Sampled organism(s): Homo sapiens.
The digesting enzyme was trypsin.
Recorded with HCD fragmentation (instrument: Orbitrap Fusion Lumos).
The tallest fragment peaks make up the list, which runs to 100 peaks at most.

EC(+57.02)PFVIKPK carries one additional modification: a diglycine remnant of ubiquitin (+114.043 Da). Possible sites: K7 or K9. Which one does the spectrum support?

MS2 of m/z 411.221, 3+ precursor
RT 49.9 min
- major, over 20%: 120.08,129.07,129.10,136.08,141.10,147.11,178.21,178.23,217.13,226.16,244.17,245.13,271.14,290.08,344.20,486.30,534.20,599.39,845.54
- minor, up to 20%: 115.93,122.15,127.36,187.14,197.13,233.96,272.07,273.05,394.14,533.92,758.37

A modification at K7 accounts for y1 at 147.11 and y2 at 244.17, whereas one at K9 does not. The peptide is EC(+57.02)PFVIK(+114.04)PK, with the modification on K7.

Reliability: firm, 99%
Marked peaks:
mz,ion
120.08,immonium F
129.10,y1-H2O
147.11,y1
226.16,y2-H2O
244.17,y2
272.07,b2-H2O
290.08,b2
344.20,int PFV
486.30,y3
534.20,b4
599.39,y4
845.54,y6